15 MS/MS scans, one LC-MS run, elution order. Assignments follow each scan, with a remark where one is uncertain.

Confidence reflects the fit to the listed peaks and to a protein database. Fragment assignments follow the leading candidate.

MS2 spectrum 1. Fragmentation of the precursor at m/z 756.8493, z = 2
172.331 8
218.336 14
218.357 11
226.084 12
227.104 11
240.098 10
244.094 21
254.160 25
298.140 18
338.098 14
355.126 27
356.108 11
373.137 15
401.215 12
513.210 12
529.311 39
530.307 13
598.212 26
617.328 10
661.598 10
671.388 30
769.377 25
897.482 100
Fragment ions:
y4 529.311
y6 671.388
y8 897.482
b2 244.094
b3 373.137
b2-H2O 226.084
b3-H2O 355.126
b3-NH3 356.108
b5-H2O 598.212
int PE 227.104
int PEA 298.140
Candidate: QDEQDPEAAPERK
Posterior probability: 90%
Calculated mass: 1511.6852 Da; Error: -0.8 ppm; Share of listed intensity explained: 65%; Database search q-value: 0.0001; Specificity: one end was not made by the enzyme

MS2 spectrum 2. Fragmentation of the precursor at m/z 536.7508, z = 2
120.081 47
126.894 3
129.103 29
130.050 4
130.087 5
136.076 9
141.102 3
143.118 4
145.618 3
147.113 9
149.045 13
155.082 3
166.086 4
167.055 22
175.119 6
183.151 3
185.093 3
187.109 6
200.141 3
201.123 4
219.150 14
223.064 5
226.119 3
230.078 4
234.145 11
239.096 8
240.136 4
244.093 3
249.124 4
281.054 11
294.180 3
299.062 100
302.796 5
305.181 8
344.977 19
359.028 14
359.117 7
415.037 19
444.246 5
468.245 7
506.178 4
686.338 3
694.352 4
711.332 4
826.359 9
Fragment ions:
y1 147.113
y2 234.145
y3 305.181
y4 468.245
y6 711.332
y7 826.359
y1-H2O 129.103
y1-NH3 130.087
a2 219.150
Imm-F 120.081
Imm-Y 136.076
Candidate: VFDNEYASK
Posterior probability: 95%
Calculated mass: 1071.4873 Da; Error: -0.2 ppm; Share of listed intensity explained: 33%; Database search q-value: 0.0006; Specificity: one end was not made by the enzyme

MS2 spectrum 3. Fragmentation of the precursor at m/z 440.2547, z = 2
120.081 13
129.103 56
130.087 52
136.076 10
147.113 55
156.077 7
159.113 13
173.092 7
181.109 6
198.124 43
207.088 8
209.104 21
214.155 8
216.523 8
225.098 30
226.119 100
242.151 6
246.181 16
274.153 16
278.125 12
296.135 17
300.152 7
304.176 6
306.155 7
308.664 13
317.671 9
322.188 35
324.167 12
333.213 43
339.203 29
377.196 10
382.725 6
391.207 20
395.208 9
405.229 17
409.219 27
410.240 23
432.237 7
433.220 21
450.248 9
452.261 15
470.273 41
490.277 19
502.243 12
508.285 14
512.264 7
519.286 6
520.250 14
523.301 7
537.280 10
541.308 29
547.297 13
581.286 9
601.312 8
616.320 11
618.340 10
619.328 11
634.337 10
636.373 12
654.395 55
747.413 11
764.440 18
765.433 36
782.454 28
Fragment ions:
y1 147.113
y2 246.181
y3 333.213
y4 470.273
y5 541.308
y6 654.395
y7 782.454
b2 226.119
b3 339.203
b4 410.240
b5 547.297
b5++ 274.153
b6 634.337
b6++ 317.671
y1-H2O 129.103
y1-NH3 130.087
y4-H2O 452.261
y5-H2O 523.301
y7-H2O 764.440
y7-NH3 765.433
y7-H2O++ 382.725
b6-H2O 616.320
b6-H2O++ 308.664
a2 198.124
int AH-CO 181.109
int HS-H2O 207.088
int AH 209.104
int QL-CO 214.155
int HS 225.098
int QL 242.151
int AHS-H2O 278.125
int AHS 296.135
int HSV-H2O 306.155
int LAH 322.188
int HSV 324.167
int LAHS 409.219
int QLAH 450.248
Candidate: PQLAHSVK
Posterior probability: 99%
Calculated mass: 878.4974 Da; Error: -2.9 ppm; Share of listed intensity explained: 76%; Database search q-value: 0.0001; Specificity: one end was not made by the enzyme

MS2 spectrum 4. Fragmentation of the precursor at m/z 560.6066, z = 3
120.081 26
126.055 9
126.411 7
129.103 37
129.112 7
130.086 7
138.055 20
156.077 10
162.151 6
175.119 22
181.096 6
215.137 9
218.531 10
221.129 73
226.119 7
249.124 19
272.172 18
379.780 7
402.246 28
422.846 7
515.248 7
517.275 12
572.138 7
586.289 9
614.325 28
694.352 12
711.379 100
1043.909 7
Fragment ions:
y1 175.119
y3 402.246
y4 517.275
y5 614.325
y6 711.379
b2 249.124
y6-NH3 694.352
a2 221.129
Imm-F 120.081
Imm-R 129.112
Candidate: TFEKSSM(+15.99)AAPPDNLR
Posterior probability: 90%
Calculated mass: 1678.7985 Da; Error: -0.3 ppm; Share of listed intensity explained: 63%; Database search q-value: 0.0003; Specificity: one end was not made by the enzyme

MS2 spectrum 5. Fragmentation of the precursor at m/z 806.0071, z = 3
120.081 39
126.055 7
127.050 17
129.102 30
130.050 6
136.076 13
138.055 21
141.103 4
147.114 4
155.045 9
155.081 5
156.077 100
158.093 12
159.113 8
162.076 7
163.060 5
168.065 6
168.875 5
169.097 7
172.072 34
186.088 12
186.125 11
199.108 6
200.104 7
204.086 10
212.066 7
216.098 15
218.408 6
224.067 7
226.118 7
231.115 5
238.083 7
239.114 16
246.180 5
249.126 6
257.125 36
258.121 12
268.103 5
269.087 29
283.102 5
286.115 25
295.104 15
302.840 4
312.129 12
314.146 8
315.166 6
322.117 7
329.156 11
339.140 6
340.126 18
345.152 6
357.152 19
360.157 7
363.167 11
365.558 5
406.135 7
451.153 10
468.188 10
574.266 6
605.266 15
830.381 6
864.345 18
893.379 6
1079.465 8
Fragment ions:
y1 156.077
y2 257.125
y5 605.266
y8 864.345
y10 1079.465
b2 172.072
b3 286.115
b4 357.152
y2-H2O 239.114
b2-NH3 155.045
b3-H2O 268.103
b3-NH3 269.087
b4-H2O 339.140
b4-NH3 340.126
b5-NH3 468.188
a3 258.121
a4 329.156
int NA-CO 158.093
int NA 186.088
int KG 186.125
int AQ 200.104
int TN 216.098
int NAQ 314.146
int TNV 315.166
int FTN 363.167
Imm-F 120.081
Candidate: GNNAQFTNVEDM(+15.99)SKGSDSNFTH
Posterior probability: 90%
Calculated mass: 2415.0033 Da; Error: -1.6 ppm; Share of listed intensity explained: 61%; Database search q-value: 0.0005; Specificity: one end was not made by the enzyme

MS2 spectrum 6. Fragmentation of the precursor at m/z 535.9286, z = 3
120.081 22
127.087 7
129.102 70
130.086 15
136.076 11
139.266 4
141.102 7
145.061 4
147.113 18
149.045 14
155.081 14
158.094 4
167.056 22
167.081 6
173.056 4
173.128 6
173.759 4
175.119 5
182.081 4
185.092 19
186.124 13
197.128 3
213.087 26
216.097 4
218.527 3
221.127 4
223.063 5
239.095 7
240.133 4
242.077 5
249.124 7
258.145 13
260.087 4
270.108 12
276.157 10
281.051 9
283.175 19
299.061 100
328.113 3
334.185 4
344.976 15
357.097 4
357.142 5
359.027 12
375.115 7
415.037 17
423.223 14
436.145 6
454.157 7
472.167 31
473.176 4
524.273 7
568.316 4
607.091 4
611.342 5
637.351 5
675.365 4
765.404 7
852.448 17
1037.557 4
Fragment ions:
y1 147.113
y2 276.157
y3 423.223
y4 524.273
y5 637.351
y7 765.404
y8 852.448
y10 1037.557
b2 213.087
b3 270.108
b4 357.142
b5 472.167
y1-H2O 129.102
y1-NH3 130.086
y2-H2O 258.145
b5-H2O 454.157
a2 185.092
int SGA 216.097
int DGS-H2O 242.077
int DGS 260.087
int PGK 283.175
int DGSD 375.115
Imm-F 120.081
Candidate: PDGSDPGKSGALTFEK
Posterior probability: 99%
Calculated mass: 1604.7682 Da; Error: -2.6 ppm; Share of listed intensity explained: 49%; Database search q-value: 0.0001; Specificity: one end was not made by the enzyme

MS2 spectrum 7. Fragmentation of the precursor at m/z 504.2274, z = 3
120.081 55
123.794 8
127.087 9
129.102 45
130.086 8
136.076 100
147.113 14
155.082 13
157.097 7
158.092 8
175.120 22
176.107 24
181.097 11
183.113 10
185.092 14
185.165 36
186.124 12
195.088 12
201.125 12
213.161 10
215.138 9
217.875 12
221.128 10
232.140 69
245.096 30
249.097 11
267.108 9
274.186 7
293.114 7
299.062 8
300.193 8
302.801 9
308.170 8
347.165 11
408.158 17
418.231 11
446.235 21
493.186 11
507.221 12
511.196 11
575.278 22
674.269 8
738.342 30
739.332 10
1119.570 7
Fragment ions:
y1 175.120
y2 232.140
y3 347.165
y4 446.235
y5 575.278
y6 738.342
b2 267.108
b4 511.196
y1-NH3 158.092
b2-H2O 249.097
b4-H2O 493.186
int PM(+15.99) 245.096
int YE 293.114
int PM(+15.99)Y 408.158
Imm-Y 136.076
Candidate: EHPM(+15.99)YVYEVDGR
Posterior probability: 99%
Calculated mass: 1509.6558 Da; Error: +3.0 ppm; Share of listed intensity explained: 48%; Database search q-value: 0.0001; Specificity: one end was not made by the enzyme

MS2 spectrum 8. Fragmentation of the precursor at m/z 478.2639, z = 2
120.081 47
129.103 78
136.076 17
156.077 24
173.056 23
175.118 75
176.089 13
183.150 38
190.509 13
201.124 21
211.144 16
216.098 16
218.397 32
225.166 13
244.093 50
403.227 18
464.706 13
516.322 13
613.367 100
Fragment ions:
y1 175.118
y3 403.227
y4 516.322
y5 613.367
b2 173.056
b3 244.093
a3 216.098
int PI-CO 183.150
int PI 211.144
Candidate: GDAVPILDR
Posterior probability: 99%
Calculated mass: 954.5134 Da; Error: -0.2 ppm; Share of listed intensity explained: 56%; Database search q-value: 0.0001; Specificity: one end was not made by the enzyme

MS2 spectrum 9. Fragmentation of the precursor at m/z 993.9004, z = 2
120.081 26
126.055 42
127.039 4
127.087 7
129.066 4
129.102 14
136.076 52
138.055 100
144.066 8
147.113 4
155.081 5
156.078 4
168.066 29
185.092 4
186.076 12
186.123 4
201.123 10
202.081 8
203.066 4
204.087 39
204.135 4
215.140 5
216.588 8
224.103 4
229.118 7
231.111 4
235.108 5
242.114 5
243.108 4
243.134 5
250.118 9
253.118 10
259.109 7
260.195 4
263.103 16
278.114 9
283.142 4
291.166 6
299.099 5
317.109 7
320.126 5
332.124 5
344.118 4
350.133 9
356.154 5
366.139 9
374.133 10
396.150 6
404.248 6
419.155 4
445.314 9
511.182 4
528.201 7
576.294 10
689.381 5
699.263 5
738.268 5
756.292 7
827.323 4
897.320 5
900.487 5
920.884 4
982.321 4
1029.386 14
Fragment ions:
y2 253.118
b2 155.081
b3 242.114
b6 528.201
b9 756.292
b12 1029.386
y2-H2O 235.108
y3-NH3 350.133
y6-NH3 699.263
y7-H2O 827.323
b3-H2O 224.103
b5-NH3 396.150
b6-NH3 511.182
a2 127.087
int DSN-H2O 299.099
int DSN 317.109
int GNDG 344.118
int PSGN 356.154
int SGND 374.133
Imm-F 120.081
Imm-Y 136.076
Candidate: GPSGNDGGNSADIEFDSNYA
Posterior probability: 90%
Calculated mass: 1985.7875 Da; Error: -0.6 ppm; Share of listed intensity explained: 31%; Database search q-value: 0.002; Specificity: one end was not made by the enzyme

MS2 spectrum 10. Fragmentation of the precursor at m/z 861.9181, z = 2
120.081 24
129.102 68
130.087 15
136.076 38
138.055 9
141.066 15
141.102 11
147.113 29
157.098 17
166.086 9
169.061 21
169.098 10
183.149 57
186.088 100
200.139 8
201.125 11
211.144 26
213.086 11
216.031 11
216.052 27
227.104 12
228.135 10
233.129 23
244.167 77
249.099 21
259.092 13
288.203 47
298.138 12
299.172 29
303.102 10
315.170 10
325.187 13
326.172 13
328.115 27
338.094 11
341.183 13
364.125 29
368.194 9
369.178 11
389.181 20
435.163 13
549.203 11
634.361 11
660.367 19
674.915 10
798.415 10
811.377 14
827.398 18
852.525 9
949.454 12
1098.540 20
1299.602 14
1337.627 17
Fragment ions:
y1 147.113
y2 244.167
y6 634.361
y9 949.454
y12 1337.627
b2 186.088
b3 299.172
y1-H2O 129.102
y1-NH3 130.087
b2-NH3 169.061
b4-H2O 368.194
b4-NH3 369.178
int PYQ 389.181
Imm-F 120.081
Imm-Y 136.076
Candidate: ANLSPYQEADSFGVPK
Posterior probability: 90%
Calculated mass: 1721.8261 Da; Error: -2.6 ppm; Share of listed intensity explained: 44%; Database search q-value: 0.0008; Specificity: one end was not made by the enzyme

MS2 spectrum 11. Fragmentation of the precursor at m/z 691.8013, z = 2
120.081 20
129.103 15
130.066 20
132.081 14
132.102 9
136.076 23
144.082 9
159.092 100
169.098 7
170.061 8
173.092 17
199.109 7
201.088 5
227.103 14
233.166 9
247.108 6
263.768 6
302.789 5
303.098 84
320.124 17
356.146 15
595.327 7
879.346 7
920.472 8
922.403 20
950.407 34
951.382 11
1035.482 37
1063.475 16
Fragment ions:
y2 320.124
b7 879.346
b8 950.407
b9 1063.475
a8 922.403
a9 1035.482
Imm-Y 136.076
Imm-W 159.092
Candidate: DNTDRNYAIWD
Posterior probability: 60%
Next best: something else - 40%

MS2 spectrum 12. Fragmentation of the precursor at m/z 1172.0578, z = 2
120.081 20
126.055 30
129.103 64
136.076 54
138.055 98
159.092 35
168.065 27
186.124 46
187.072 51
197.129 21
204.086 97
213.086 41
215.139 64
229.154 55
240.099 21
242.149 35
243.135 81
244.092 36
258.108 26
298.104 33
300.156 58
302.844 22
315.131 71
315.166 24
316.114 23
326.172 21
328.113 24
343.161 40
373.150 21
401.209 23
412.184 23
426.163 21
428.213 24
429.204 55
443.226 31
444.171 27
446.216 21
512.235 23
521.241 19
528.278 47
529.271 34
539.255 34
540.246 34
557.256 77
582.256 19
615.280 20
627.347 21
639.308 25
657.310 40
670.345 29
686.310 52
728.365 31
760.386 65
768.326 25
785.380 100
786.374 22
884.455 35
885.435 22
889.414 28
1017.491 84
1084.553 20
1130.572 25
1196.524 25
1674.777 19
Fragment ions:
y8 760.386
y11 1017.491
y12 1130.572
b2 243.135
b3 300.156
b4 429.204
b5 557.256
b6 670.345
y18-NH3++ 885.435
b5-H2O 539.255
b11-NH3 1196.524
a2 215.139
int GAE-H2O 240.099
int IGA 242.149
int DGA 244.092
int GAE 258.108
int EGE-H2O 298.104
int GEQ 315.131
int EGK 315.166
int EGE 316.114
int DGAV 343.161
int GEW 373.150
int GEQL 428.213
int EGEQ 444.171
Imm-W 159.092
Candidate: IEGEQLGNGEWIGAEGKDGAVVD
Posterior probability: 90%
Calculated mass: 2342.1026 Da; Error: -0.7 ppm; Share of listed intensity explained: 42%; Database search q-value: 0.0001; Specificity: one end was not made by the enzyme

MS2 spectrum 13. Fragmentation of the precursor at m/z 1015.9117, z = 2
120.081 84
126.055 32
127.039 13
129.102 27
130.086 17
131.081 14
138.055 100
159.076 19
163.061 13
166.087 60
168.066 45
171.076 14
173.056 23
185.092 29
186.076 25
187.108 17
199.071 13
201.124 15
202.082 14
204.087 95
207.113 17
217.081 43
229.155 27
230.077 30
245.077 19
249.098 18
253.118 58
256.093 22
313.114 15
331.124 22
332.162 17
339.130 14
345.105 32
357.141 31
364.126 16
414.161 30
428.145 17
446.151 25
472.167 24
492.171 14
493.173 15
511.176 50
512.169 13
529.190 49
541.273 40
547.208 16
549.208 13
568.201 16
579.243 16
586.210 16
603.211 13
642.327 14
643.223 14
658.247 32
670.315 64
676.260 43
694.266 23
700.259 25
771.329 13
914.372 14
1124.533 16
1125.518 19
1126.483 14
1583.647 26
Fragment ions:
y1 166.087
y2 253.118
b2 173.056
b3 230.077
b4 345.105
b5 446.151
b7 694.266
b5-H2O 428.145
b6-H2O 529.190
b7-H2O 676.260
a3 202.082
int GGDT 331.124
int PSGD 357.141
int PSGDD 472.167
Imm-F 120.081
Candidate: DGGDTTFIGGPSGDDGGNSASF
Posterior probability: 90%
Calculated mass: 2029.8137 Da; Error: -2.4 ppm; Share of listed intensity explained: 31%; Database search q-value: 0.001; Specificity: one end was not made by the enzyme

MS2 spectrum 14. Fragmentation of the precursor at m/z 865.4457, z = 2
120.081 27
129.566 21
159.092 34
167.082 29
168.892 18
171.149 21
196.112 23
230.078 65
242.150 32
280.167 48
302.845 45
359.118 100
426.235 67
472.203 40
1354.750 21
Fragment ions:
b2 230.078
b3 359.118
b4 472.203
y13-NH3 1354.750
int PSLQ 426.235
Candidate: NDELSSIDLPSLQVVT
Posterior probability: 60%
Next best: something else - 40%

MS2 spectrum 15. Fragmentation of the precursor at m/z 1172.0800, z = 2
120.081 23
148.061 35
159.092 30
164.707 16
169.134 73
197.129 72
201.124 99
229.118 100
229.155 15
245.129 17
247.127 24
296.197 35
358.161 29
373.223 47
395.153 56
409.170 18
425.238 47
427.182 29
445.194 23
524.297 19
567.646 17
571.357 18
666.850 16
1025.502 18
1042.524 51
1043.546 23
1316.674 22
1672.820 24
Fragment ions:
y1 148.061
y2 247.127
b2 229.118
b3 358.161
b4 445.194
b11 1316.674
b15 1672.820
b4-H2O 427.182
a2 201.124
int PV-CO 169.134
int PV 197.129
int PF 245.129
int PVV 296.197
int PFK 373.223
int PVVE 425.238
Imm-F 120.081
Imm-W 159.092
Candidate: DIESWPFKVVDQGGNPVVEVE
Posterior probability: 90%
Calculated mass: 2342.1430 Da; Error: +1.0 ppm; Share of listed intensity explained: 73%; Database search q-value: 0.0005; Specificity: one end was not made by the enzyme

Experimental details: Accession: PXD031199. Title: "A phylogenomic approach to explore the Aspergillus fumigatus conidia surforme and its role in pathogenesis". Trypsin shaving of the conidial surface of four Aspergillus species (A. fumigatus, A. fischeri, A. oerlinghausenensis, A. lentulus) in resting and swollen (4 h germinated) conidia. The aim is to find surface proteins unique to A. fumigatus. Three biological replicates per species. Trypsin shaving of 1e9 conidia for 5 min at 37 C, filtered, acidified, dried; nanoLC (C18, 90 min gradient) on Q Exactive HF, Top15 DDA, positive mode. Experimental condition: material: conidial surface peptides (trypsin shaving); medium: potato dextrose agar. Digest: trypsin. Instrument = Q Exactive HF.